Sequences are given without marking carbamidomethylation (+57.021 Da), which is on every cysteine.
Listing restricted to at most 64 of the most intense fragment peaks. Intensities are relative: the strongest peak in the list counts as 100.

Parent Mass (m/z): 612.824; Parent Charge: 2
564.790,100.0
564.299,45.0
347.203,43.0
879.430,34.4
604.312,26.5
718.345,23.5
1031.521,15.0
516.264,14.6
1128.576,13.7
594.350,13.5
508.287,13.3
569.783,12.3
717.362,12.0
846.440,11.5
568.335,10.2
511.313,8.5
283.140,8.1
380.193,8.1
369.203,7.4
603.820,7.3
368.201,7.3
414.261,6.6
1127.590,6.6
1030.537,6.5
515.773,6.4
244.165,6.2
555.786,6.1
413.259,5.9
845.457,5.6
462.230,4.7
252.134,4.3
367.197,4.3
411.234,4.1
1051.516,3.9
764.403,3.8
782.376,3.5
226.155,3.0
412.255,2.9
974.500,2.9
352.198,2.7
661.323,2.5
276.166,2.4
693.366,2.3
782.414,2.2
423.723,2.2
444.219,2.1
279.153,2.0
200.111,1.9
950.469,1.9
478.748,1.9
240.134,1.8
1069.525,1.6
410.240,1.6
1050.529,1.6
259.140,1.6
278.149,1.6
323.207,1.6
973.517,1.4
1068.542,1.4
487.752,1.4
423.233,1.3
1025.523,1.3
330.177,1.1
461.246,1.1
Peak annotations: {"276.17": "y2 +TR", "347.20": "y3 +A", "461.25": "y4 +N", "717.36": "y7 +GQA", "845.46": "y8 +K", "423.23": "y8++", "973.52": "y9 +Q", "1030.54": "y10 +G", "515.77": "y10++", "1127.59": "y11 +P", "564.30": "y11++", "252.13": "b3 +PPG", "380.19": "b4 +Q", "508.29": "b5 +K", "693.37": "b7 +GQ", "764.40": "b8 +A", "1050.53": "b11 +NAT", "259.14": "y2-NH3", "330.18": "y3-NH3", "444.22": "y4-NH3", "478.75": "y9-NH3++", "555.79": "y11-NH3++", "352.20": "a4", "603.82": "prec-H2O++", "604.31": "prec-NH3++", "283.14": "internal PGQ", "411.23": "internal PGQK"}
Proposed peptides:
#1 PPGQKGQANATR [99%]
Modifications: none; Molecular formula: C50H85N19O17; Monoisotopic mass: 1223.6371 Da; Matched intensity: 40%; Bond coverage: 10 of 11; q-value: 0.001; Measured neutral mass: 1223.633 Da; Specificity: one end was not made by the enzyme

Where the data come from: organism=Homo sapiens. The protein sample was treated with trypsin for digestion. Instrument used: Orbitrap Exploris 480. Fragmentation used: HCD.